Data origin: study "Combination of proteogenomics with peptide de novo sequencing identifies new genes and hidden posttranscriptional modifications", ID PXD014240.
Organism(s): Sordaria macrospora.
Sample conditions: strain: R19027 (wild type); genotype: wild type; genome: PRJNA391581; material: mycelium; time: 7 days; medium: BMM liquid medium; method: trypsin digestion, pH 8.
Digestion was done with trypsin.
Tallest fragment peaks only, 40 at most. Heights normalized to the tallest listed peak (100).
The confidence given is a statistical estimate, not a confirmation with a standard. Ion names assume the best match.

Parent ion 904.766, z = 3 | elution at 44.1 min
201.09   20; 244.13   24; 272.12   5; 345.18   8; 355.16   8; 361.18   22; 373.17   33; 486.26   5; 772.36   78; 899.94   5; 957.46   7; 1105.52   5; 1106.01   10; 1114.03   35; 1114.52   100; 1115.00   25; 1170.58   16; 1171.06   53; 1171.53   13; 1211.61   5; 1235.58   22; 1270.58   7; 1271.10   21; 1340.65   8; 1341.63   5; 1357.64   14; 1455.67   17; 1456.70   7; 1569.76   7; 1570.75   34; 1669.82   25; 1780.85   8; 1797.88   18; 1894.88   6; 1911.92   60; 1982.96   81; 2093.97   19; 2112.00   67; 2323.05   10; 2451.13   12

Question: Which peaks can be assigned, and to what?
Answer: 361.18 -> y(3) +ADR, 772.36 -> y(7), 1357.64 -> y(12), 1456.70 -> y(13) +V, 1570.75 -> y(14) +N, 1797.88 -> y(16) +QV, 1911.92 -> y(17) +N, 1982.96 -> y(18) +A, 2112.00 -> y(19) +E, 1114.03 -> y(20)^2 +D, 244.13 -> b(3) +TAA, 373.17 -> b(4) +E, 486.26 -> b(5) +I, 1780.85 -> y(16)-NH3, 1894.88 -> y(17)-NH3, 2093.97 -> y(19)-H2O, 2451.13 -> y(22)-H2O, 355.16 -> b(4)-H2O, 345.18 -> a(4), 201.09 -> internal AE, 272.12 -> internal AAE

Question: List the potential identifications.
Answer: TAAEIDEANQVNVSNLRDPQADADR - 99%

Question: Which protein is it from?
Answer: Cytochrome b-c1 complex subunit Rieske, mitochondrial (SMACR_04732, A0A8S8ZFT7), residues 218 to 242.

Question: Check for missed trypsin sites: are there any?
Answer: Missed sites: 1, after R17.

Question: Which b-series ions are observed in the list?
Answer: b3, b4 and b5.

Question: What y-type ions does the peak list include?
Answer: y3, y7, y12, y13, y14, y16, y17, y18, y19 and y20.